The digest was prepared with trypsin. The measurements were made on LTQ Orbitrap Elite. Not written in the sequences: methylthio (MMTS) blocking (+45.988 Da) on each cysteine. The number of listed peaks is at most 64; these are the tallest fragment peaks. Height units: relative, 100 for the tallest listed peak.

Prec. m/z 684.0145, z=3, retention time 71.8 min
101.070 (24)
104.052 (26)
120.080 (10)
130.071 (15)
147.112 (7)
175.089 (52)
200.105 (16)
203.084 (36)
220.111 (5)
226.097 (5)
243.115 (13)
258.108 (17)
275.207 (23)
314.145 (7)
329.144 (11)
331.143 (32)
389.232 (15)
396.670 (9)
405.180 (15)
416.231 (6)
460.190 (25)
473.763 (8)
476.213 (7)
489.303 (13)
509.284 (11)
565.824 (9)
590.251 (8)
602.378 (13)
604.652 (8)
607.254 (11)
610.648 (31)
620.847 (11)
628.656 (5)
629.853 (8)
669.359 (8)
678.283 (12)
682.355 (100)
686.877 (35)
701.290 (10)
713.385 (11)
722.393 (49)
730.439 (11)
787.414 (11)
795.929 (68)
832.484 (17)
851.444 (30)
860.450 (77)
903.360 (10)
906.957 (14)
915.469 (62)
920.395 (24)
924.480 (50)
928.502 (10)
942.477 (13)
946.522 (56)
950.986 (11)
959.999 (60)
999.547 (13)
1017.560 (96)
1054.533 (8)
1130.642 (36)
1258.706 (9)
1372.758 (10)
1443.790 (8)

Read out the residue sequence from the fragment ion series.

The uncharged mass of the precursor at m/z 684.0145 (3+) is 2049.022 Da.

y ladder, starting at 19.018 for water plus a proton, read from the C-terminus:
y1 147.112: +128.094 = K
y2 275.207: +128.095 = K
y4 489.303: +214.096 = perhaps D + V (order unknown)
y? 832.484: +343.181 = unidentified residues
y? 946.522: +114.038 = N
y? 1017.560: +71.038 = A
y? 1130.642: +113.082 = L/I
y? 1258.706: +128.064 = Q
y? 1372.758: +114.052 = N
y? 1443.790: +71.032 = A
The last y ion falls 606.24 short of MH+, which corresponds to unidentified residues

In the b series, reading runs from the N-terminus and begins at a proton (1.007):
b2 203.084: +202.077 = perhaps A + M, or D + S, or T + T (order unknown)
b3 331.143: +128.059 = Q
b4 460.190: +129.047 = E
b5 607.254: +147.064 = F
b6 678.283: +71.029 = A
b8 920.395: +242.112 = perhaps E + L/I, or N + Q (order unknown)

These steps get as far as [202.077 Da]QEFANQLAN[343.181 Da][214.096 Da]KK, leaving the gaps open. L stands for leucine or isoleucine, which have the same mass.

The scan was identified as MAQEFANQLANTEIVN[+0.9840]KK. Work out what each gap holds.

202.077 = MA (calculated 202.078)
343.181 = TEI (calculated 343.174)
214.096 = VN[+0.9840] (calculated 214.095)
Whole peptide: calculated 2049.020 Da, measured 2049.022.

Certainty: almost certain, 98%
Interpreted peaks: [(147.112, "y1"), (275.207, "y2"), (489.303, "y4"), (832.484, "y7"), (946.522, "y8"), (473.763, "y8^2"), (1017.560, "y9"), (509.284, "y9^2"), (1130.642, "y10"), (565.824, "y10^2"), (1258.706, "y11"), (629.853, "y11^2"), (1372.758, "y12"), (686.877, "y12^2"), (1443.790, "y13"), (722.393, "y13^2"), (795.929, "y14^2"), (860.450, "y15^2"), (924.480, "y16^2"), (959.999, "y17^2"), (203.084, "b2"), (331.143, "b3"), (460.190, "b4"), (607.254, "b5"), (678.283, "b6"), (920.395, "b8"), (928.502, "y8-H2O"), (999.547, "y9-H2O"), (620.847, "y11-H2O^2"), (713.385, "y13-H2O^2"), (787.414, "y14-NH3^2"), (851.444, "y15-H2O^2"), (915.469, "y16-H2O^2"), (950.986, "y17-H2O^2"), (903.360, "b8-NH3"), (175.089, "a2"), (200.105, "int AQ"), (258.108, "int QE"), (314.145, "int ANQ"), (329.144, "int AQE"), (405.180, "int QEF"), (476.213, "int AQEF"), (101.070, "imm(Q)"), (104.052, "imm(M)"), (120.080, "imm(F)")]